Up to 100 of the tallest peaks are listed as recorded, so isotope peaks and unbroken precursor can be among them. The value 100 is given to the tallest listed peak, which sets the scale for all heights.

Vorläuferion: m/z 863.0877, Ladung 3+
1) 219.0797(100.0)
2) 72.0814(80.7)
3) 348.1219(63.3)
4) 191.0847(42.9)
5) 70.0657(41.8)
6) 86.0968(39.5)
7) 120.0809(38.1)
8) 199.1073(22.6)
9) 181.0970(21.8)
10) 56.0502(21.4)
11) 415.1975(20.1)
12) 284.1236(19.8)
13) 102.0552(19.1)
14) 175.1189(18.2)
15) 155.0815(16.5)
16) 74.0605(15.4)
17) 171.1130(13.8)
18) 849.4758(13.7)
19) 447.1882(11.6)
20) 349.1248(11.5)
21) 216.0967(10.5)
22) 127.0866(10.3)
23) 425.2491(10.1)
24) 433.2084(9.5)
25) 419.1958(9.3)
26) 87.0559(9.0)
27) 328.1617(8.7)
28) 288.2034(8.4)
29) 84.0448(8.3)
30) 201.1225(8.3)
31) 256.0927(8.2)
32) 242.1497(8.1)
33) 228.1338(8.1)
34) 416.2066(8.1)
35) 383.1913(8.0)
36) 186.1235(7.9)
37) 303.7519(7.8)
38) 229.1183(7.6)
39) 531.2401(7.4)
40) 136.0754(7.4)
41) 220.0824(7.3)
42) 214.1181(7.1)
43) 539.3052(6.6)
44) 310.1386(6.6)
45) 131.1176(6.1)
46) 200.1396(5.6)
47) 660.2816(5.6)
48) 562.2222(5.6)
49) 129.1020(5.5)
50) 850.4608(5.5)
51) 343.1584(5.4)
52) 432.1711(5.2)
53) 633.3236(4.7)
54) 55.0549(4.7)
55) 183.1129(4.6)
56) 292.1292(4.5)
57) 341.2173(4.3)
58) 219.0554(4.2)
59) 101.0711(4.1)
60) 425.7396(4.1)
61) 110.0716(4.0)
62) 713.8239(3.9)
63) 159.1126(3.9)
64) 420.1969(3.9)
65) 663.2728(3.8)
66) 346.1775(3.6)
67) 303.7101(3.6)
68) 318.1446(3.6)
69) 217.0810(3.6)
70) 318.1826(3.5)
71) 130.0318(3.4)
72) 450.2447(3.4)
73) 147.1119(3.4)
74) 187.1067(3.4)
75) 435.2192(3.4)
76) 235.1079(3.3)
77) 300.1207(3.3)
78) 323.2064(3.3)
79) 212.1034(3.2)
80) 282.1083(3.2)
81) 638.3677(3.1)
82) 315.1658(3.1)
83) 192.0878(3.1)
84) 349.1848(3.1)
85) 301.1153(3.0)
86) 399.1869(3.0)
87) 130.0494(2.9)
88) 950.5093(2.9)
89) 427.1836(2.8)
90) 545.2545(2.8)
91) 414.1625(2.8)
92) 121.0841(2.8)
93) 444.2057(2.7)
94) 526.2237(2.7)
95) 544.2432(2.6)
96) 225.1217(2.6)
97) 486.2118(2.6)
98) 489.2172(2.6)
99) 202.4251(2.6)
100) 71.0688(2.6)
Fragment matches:
* 175.12 = y_1 +R
* 288.20 = y_2 +L
* 539.31 = y_4 +NH
* 638.37 = y_5 +V
* 849.48 = y_7 +PN
* 950.51 = y_8 +T
* 219.08 = b_2 +M(+15.99)A
* 348.12 = b_3 +E
* 447.19 = b_4 +V
* 562.22 = b_5 +D
* 663.27 = b_6 +T
* 155.08 = b_2-64
* 284.12 = b_3-64
* 383.19 = b_4-64
* 191.08 = a_2
* 419.20 = a_4
* 159.11 = SV-28 internal
* 171.11 = PT-28 internal
* 181.10 = PT-18 internal
* 183.11 = VT-18 internal
* 186.12 = NV-28 internal
* 187.11 = SV internal
* 199.11 = PT internal
* 201.12 = VT internal
* 212.10 = PN internal
* 214.12 = NV internal
* 216.10 = TN internal
* 217.08 = DT internal
* 229.12 = EV internal
* 235.11 = FS internal
* 315.17 = TNV internal
* 328.16 = NVN internal
* 343.16 = NVE internal
* 346.18 = PTF internal
* 432.17 = DTTN internal
* 433.21 = PTFS internal
* 444.21 = TNVE internal
* 633.32 = PTFSVT internal
* 70.07 = imm. P
* 72.08 = imm. V
* 74.06 = imm. T
* 84.04 = imm. E-18
* 86.10 = imm. L/I
* 87.06 = imm. N
* 102.06 = imm. E
* 110.07 = imm. H
* 120.08 = imm. F
* 71.07 = imm. P iso1
* 121.08 = imm. F iso1
* 192.09 = a_2 iso1
* 220.08 = b_2 iso1
* 349.12 = b_3 iso1
* 420.20 = a_4 iso1
Likeliest peptide: M(+15.99)AEVDTTNVEPTFSVTPNVNHLR
Confidence in the match: 0.99
Error: +1.1 ppm
Explained intensity: 76%
Backbone bonds with an ion: 11 of 22
Protein match: Aspartyl/glutamyl-tRNA(Asn/Gln) amidotransferase subunit C (gatC, A0A3F3GYD7)
Order not fixed by the main ion series: M1-A2, T7-V15, P17-N18, N20-H21

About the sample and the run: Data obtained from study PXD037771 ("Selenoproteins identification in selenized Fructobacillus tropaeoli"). The sample comes from Fructobacillus tropaeoli. Recorded for this sample: strain: CRL 2034; material: cell-free extract; medium: MRSf; time: 24 h growth; extract: size-exclusion chromatography selenium peak fraction, trypsin digest. The peptides come from proteins digested with trypsin. Setup: Q Exactive HF, HCD.